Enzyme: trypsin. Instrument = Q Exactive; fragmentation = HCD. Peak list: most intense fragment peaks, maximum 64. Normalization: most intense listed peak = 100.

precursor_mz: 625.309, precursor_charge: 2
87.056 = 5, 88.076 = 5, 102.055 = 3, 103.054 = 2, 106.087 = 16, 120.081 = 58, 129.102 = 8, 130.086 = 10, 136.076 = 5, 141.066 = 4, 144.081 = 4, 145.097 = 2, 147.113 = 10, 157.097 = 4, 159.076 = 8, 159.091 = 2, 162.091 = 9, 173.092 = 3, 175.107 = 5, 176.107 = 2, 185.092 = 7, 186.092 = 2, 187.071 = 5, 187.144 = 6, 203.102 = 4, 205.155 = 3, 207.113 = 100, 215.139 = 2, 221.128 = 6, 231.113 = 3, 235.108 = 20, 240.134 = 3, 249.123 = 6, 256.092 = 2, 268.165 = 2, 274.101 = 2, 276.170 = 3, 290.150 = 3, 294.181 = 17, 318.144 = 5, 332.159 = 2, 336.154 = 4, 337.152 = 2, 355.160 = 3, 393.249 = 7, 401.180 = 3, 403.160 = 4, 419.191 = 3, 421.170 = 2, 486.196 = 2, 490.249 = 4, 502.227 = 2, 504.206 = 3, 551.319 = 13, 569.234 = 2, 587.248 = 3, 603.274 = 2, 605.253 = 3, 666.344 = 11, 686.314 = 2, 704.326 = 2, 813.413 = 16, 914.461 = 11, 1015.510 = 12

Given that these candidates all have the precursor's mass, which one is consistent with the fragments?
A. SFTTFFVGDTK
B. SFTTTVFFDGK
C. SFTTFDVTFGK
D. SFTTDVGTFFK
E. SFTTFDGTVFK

Answer: E, SFTTFDGTVFK. Matches (b and y ions) = 7 for A, 6 for B, 8 for C, 7 for D and 10 for E.

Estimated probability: 99%
Matched peaks:
207.113  a2
120.081  imm F
235.108  b2
294.181  y2
813.413  y7
551.319  y5
1015.510  y9
666.344  y6
914.461  y8
147.113  y1
130.086  y1-NH3
129.102  y1-H2O
159.076  internal-GT
185.092  internal-TT-H2O
393.249  y3
249.123  internal-FT
221.128  internal-FT-CO
175.107  internal-TT-CO
318.144  b3-H2O
141.066  internal-GT-H2O
203.102  internal-TT
336.154  b3
231.113  internal-FT-H2O
419.191  b4-H2O
276.170  y2-H2O
256.092  internal-DGT-H2O
421.170  internal-TFDG
274.101  internal-DGT